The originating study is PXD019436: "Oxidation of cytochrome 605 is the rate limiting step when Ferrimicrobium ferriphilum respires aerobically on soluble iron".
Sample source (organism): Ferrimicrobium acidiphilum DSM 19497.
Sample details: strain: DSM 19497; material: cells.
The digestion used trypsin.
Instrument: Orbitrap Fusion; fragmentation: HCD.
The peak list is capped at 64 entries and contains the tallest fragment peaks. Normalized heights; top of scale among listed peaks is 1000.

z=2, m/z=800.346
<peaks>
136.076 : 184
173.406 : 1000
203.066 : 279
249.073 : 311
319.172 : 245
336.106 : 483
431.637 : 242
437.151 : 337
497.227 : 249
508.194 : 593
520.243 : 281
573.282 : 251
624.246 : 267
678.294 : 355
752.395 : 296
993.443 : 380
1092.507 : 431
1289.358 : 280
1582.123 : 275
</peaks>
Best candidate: AC(cam)DLLDAYAVATSDD (0.90)
Modified residues: carbamidomethylation on C2
Molecular formula: C66H102N16O28S
Share of listed intensity explained: 50%
Cleavages seen: 6 of 14
Protein match: Malyl-CoA lyase (mcl1, A0A0D8FWP4)
Measured neutral mass: 1598.677 Da
Peak assignments: {"imm Y": 136.076, "int SD": 203.066, "y2": 249.073, "y3": 336.106, "y4": 437.151, "y5": 508.194, "y7": 678.294, "b9": 993.443, "b10": 1092.507}